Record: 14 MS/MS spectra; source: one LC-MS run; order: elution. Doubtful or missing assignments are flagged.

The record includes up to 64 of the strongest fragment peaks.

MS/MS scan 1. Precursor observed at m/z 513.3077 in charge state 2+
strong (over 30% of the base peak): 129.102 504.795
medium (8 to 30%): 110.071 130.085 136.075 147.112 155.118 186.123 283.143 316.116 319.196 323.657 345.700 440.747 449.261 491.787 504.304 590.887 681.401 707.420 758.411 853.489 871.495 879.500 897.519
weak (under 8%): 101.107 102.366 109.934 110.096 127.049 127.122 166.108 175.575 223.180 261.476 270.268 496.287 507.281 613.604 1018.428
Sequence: (+26)-KLARPDATK
How sure: 85%
Modifications: an acetaldehyde adduct on the N-terminus | Calculated mass: 1024.6029 Da | Matched intensity: 61%
Fragment annotation:
* 101.107 = Imm-K
* 127.122 = a1
* 129.102 = y1-H2O
* 130.085 = y1-NH3
* 147.112 = y1
* 155.118 = b1
* 319.196 = y3
* 345.700 = b6-NH3^2
* 504.304 = precursor-H2O^2
* 504.795 = precursor-NH3^2
* 707.420 = b6
* 758.411 = y7
* 853.489 = y8-H2O
* 871.495 = y8
* 879.500 = b8

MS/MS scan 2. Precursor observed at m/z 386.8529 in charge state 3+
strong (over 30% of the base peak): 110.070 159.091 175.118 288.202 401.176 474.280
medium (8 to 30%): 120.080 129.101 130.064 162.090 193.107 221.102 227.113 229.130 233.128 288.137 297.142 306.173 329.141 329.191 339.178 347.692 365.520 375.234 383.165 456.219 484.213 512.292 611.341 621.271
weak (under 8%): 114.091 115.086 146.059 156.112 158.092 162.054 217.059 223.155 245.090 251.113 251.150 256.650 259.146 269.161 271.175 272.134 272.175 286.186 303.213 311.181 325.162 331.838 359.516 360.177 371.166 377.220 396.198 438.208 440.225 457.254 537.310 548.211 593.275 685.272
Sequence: (ac)-SRDM(ox)HWLR
How sure: 80%
Fragment annotation:
* 110.070 = Imm-H
* 158.092 = y1-NH3
* 159.091 = Imm-W
* 175.118 = y1
* 229.130 = y3-NH3^2
* 271.175 = y2-NH3
* 272.134 = internal RD
* 288.202 = y2
* 306.173 = y4^2
* 365.520 = precursor-CH4SO^3
* 383.165 = b3-H2O
* 401.176 = b3
* 457.254 = y3-NH3
* 474.280 = y3
* 484.213 = b4-CH4SO
* 548.211 = b4
* 611.341 = y4
* 621.271 = b5-CH4SO
* 685.272 = b5

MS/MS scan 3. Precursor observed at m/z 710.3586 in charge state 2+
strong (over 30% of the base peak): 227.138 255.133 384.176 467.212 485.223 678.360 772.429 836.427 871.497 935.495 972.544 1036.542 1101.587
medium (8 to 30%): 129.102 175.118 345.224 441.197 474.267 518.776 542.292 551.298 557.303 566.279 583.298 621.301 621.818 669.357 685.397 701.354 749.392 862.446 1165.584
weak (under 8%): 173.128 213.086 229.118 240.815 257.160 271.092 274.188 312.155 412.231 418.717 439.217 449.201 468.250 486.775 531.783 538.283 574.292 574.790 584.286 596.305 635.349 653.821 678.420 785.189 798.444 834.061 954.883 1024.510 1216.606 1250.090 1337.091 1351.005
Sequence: (+26)-LDETVSKM(ox)EAVR
How sure: 90%
Modifications: an acetaldehyde adduct on the N-terminus and oxidation on M8 | Calculated mass: 1418.7075 Da | Matched intensity: 83%
Fragment annotation:
* 175.118 = y1
* 227.138 = a2
* 255.133 = b2
* 257.160 = y2-NH3
* 274.188 = y2
* 345.224 = y3
* 384.176 = b3
* 418.717 = y7^2
* 467.212 = b4-H2O
* 468.250 = y8^2
* 474.267 = y4
* 485.223 = b4
* 486.775 = y9-CH4SO^2
* 518.776 = y9^2
* 551.298 = y10-CH4SO^2
* 557.303 = y5-CH4SO
* 566.279 = b5-H2O
* 574.292 = y10-H2O^2
* 574.790 = y10-H2O^2 M+1
* 583.298 = y10^2
* 584.286 = b5
* 621.301 = y5
* 678.360 = precursor-CH4SO^2
* 685.397 = y6-CH4SO
* 701.354 = precursor-H2O^2
* 749.392 = y6
* 772.429 = y7-CH4SO
* 836.427 = y7
* 871.497 = y8-CH4SO
* 935.495 = y8
* 972.544 = y9-CH4SO
* 1036.542 = y9
* 1101.587 = y10-CH4SO
* 1165.584 = y10
* 1216.606 = y11-CH4SO

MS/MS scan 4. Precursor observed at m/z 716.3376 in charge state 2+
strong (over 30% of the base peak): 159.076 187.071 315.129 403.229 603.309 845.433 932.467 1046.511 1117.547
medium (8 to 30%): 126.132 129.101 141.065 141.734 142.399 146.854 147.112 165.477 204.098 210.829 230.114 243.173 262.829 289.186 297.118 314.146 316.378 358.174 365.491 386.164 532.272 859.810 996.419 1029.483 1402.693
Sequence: N(deam)AQANSEIAENAAK
How sure: 98%
Modifications: deamidation on N1 | Molecular formula: C57H94N18O25 | Calculated mass: 1430.6638 Da | Matched intensity: 74%
Fragment annotation:
* 129.101 = y1-H2O
* 147.112 = y1
* 159.076 = a2
* 187.071 = b2
* 289.186 = y3
* 297.118 = b3-H2O
* 314.146 = internal QAN
* 315.129 = b3
* 358.174 = a4
* 386.164 = b4
* 403.229 = y4
* 532.272 = y5
* 603.309 = y6
* 845.433 = y8
* 932.467 = y9
* 1029.483 = y10-NH3
* 1046.511 = y10
* 1117.547 = y11

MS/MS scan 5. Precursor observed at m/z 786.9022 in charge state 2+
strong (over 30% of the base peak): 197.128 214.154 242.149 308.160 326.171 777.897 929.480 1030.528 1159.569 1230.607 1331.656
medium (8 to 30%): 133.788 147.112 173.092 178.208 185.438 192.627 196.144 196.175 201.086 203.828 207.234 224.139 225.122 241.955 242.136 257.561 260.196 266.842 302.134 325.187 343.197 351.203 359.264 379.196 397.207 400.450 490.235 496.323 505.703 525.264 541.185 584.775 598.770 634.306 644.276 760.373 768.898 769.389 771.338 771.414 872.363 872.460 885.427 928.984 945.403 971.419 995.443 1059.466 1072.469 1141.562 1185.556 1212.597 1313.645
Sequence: QLTAETGTGW(diox)HVIK
How sure: 90%
Modifications: dioxidation on W10 | Molecular formula: C69H109N19O23 | Calculated mass: 1571.7944 Da | Matched intensity: 65%
Fragment annotation:
* 147.112 = y1
* 173.092 = internal TA
* 201.086 = internal AE
* 214.154 = a2
* 224.139 = b2-H2O
* 225.122 = b2-NH3
* 242.149 = b2
* 260.196 = y2
* 302.134 = internal TAE
* 325.187 = b3-H2O
* 326.171 = b3-NH3
* 343.197 = b3
* 359.264 = y3
* 397.207 = b4-NH3
* 496.323 = y4
* 525.264 = b5-H2O
* 598.770 = b11-H2O^2
* 771.414 = y6
* 777.897 = precursor-H2O^2
* 872.460 = y7
* 929.480 = y8
* 1030.528 = y9
* 1059.466 = b10-H2O
* 1141.562 = y10-H2O
* 1159.569 = y10
* 1212.597 = y11-H2O
* 1230.607 = y11
* 1313.645 = y12-H2O
* 1331.656 = y12

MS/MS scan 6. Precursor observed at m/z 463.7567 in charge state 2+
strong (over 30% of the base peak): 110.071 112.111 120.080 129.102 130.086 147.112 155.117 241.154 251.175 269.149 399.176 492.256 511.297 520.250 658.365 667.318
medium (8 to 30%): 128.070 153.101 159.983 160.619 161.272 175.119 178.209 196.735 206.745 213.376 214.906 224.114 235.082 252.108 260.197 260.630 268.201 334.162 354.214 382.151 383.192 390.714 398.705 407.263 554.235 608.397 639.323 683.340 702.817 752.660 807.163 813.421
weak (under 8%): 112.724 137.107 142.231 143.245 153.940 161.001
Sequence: (+26)-IENHFLK
How sure: 75%
Fragment annotation:
* 110.071 = Imm-H
* 112.111 = a1
* 120.080 = Imm-F
* 129.102 = y1-H2O
* 130.086 = y1-NH3
* 147.112 = y1
* 224.114 = internal NH-CO
* 241.154 = a2
* 252.108 = internal NH
* 260.197 = y2
* 260.630 = b4^2
* 269.149 = b2
* 334.162 = b5^2
* 383.192 = b3
* 399.176 = internal NHF
* 407.263 = y3
* 492.256 = a4
* 520.250 = b4
* 639.323 = a5
* 658.365 = y5
* 667.318 = b5

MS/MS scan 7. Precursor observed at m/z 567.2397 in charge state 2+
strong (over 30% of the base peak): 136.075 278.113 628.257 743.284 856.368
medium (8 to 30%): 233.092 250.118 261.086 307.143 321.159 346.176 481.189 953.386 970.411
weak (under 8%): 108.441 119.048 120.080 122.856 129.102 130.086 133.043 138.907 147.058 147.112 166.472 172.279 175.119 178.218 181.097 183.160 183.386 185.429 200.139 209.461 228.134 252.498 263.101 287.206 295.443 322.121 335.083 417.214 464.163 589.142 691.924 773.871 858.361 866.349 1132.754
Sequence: YNIDFC(pam)C(cam)K
How sure: 90%
Modifications: propionamide on C6 and carbamidomethylation on C7 | Molecular formula: C49H72N12O15S2 | Calculated mass: 1132.4682 Da | Matched intensity: 78%
Fragment annotation:
* 120.080 = Imm-F
* 129.102 = y1-H2O
* 130.086 = y1-NH3
* 133.043 = Imm-C(cam)
* 136.075 = Imm-Y
* 147.112 = y1
* 200.139 = internal NI-CO
* 228.134 = internal NI
* 250.118 = a2
* 261.086 = b2-NH3
* 263.101 = internal DF
* 278.113 = b2
* 307.143 = y2
* 322.121 = internal FC(pam)
* 335.083 = internal C(pam)C(cam)
* 464.163 = y3-NH3
* 481.189 = y3
* 628.257 = y4
* 743.284 = y5
* 856.368 = y6
* 953.386 = y7-NH3
* 970.411 = y7

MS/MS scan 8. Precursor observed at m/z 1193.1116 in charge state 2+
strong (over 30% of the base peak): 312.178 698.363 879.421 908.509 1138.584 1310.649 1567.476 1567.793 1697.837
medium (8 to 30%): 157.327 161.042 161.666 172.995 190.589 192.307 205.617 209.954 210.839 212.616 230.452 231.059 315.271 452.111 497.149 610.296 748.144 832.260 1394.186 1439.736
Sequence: FAKDLIEEKGDETPISWLHR picked at isotope +1
How sure: 90%
Modifications: none | Molecular formula: C108H166N28O33 | Calculated mass: 2383.2172 Da | Matched intensity: 33%
Fragment annotation:
* 312.178 = y2
* 698.363 = y5
* 908.509 = y7
* 1138.584 = y9
* 1310.649 = y11
* 1567.793 = y13

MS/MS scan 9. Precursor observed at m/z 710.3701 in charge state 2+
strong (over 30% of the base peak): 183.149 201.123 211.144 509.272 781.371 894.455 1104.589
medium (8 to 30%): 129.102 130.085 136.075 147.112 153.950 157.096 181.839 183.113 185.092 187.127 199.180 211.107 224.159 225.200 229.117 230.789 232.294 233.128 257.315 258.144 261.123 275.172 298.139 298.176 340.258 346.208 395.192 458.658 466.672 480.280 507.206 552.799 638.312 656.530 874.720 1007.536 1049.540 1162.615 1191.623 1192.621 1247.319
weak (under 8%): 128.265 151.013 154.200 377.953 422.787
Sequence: EVSPIIE(me)EYAQK
How sure: 85%
Modifications: methylation on E7 | Molecular formula: C64H102N14O22 | Calculated mass: 1418.7293 Da | Matched intensity: 73%
Fragment annotation:
* 129.102 = y1-H2O
* 130.085 = y1-NH3
* 136.075 = Imm-Y
* 147.112 = y1
* 157.096 = internal SP-CO
* 183.149 = internal PI-CO
* 185.092 = internal SP
* 201.123 = a2
* 211.107 = b2-H2O
* 211.144 = internal PI
* 229.117 = b2
* 258.144 = y2-NH3
* 275.172 = y2
* 298.139 = b3-H2O
* 298.176 = internal SPI
* 346.208 = y3
* 395.192 = b4-H2O
* 507.206 = internal E(me)EYA
* 509.272 = y4
* 552.799 = y9^2
* 638.312 = y5
* 781.371 = y6
* 894.455 = y7
* 1007.536 = y8
* 1104.589 = y9
* 1191.623 = y10
* 1192.621 = y10 M+1

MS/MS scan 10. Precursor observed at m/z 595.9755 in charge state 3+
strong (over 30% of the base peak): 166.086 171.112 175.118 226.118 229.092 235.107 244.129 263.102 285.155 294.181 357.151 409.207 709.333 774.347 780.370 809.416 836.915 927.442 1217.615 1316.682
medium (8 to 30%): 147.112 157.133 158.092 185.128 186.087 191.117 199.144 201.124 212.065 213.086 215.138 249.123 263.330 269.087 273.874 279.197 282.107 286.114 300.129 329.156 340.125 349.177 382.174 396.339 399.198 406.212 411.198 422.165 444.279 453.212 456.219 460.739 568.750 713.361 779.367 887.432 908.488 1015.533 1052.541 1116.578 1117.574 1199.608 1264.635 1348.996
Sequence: LGNNAVTTKLFW(diox)DKF
How sure: 90%
Modifications: dioxidation on W12 | Molecular formula: C83H124N20O24 | Calculated mass: 1784.9097 Da | Matched intensity: 37%
Fragment annotation:
* 166.086 = y1
* 171.112 = b2
* 285.155 = b3
* 286.114 = internal GNN
* 294.181 = y2
* 300.129 = internal NNA
* 357.151 = internal GNNA
* 382.174 = b4-NH3
* 399.198 = b4
* 409.207 = y3
* 444.279 = internal TTKL
* 453.212 = b5-NH3
* 774.347 = y5
* 836.915 = y14^2
* 887.432 = y6
* 1015.533 = y7
* 1116.578 = y8
* 1199.608 = y9-H2O
* 1217.615 = y9
* 1316.682 = y10

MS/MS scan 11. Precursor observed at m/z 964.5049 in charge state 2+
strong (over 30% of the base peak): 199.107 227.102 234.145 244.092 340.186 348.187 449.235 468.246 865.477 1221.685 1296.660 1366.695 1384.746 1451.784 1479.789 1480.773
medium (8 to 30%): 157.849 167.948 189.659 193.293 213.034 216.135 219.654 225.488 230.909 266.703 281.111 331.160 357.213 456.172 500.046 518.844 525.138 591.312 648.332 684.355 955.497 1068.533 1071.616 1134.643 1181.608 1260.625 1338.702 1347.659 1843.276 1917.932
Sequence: (+26)-AELQLSDRELNALTNSK
How sure: 85%
Modifications: an acetaldehyde adduct on the N-terminus | Calculated mass: 1927.0011 Da | Matched intensity: 53%
Fragment annotation:
* 199.107 = a2
* 216.135 = y2-H2O
* 227.102 = b2
* 234.145 = y2
* 331.160 = y3-NH3
* 340.186 = b3
* 348.187 = y3
* 449.235 = y4
* 468.246 = b4
* 591.312 = b10^2
* 648.332 = b11^2
* 955.497 = precursor-H2O^2
* 1068.533 = b9
* 1181.608 = b10
* 1338.702 = a12
* 1366.695 = b12
* 1451.784 = a13
* 1479.789 = b13

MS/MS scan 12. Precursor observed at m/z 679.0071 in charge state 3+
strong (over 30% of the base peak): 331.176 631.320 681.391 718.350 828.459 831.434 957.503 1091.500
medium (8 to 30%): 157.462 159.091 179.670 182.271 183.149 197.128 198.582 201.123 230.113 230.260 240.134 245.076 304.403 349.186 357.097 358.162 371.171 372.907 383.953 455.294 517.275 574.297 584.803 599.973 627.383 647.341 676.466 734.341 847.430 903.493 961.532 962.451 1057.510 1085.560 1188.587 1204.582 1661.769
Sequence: KNDFTQIDELISGGPAW(ox)K
How sure: 75%
Fragment annotation:
* 159.091 = Imm-W
* 201.123 = internal IS
* 230.113 = internal TQ
* 245.076 = internal DE
* 331.176 = y2-H2O
* 349.186 = y2
* 358.162 = internal IDE
* 371.171 = internal PAW(ox)
* 517.275 = y4
* 574.297 = y5
* 631.320 = y6
* 718.350 = y7
* 734.341 = b6
* 831.434 = y8
* 847.430 = b7
* 962.451 = b8
* 1091.500 = b9
* 1188.587 = y11
* 1204.582 = b10

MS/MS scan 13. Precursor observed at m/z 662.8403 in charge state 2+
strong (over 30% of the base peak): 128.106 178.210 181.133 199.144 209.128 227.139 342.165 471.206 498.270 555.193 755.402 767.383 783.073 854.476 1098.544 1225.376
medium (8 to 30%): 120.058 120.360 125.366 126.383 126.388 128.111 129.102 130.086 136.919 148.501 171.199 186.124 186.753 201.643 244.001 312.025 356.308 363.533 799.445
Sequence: (ac)-IADEVEKFFGK
How sure: 70%
Fragment annotation:
* 128.106 = a1
* 129.102 = y1-H2O
* 130.086 = y1-NH3
* 186.124 = y2-H2O
* 199.144 = a2
* 209.128 = b2-H2O
* 227.139 = b2
* 342.165 = b3
* 471.206 = b4
* 498.270 = y4
* 755.402 = y6
* 854.476 = y7
* 1098.544 = y9

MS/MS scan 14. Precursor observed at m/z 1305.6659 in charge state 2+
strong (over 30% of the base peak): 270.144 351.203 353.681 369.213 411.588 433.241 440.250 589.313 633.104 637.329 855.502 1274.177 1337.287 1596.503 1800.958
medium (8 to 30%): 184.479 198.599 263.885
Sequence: (ac)-INVALSESTSKLDEVVVM(ox)GFASQK
How sure: 35%
Fragment annotation:
* 270.144 = b2
* 351.203 = b3-H2O
* 369.213 = b3
* 433.241 = y4
* 440.250 = b4
* 637.329 = y6

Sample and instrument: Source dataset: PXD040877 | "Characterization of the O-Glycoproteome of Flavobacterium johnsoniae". This sample is of Flavobacterium johnsoniae UW101 origin. Protease used: trypsin. Run on Orbitrap Fusion Lumos.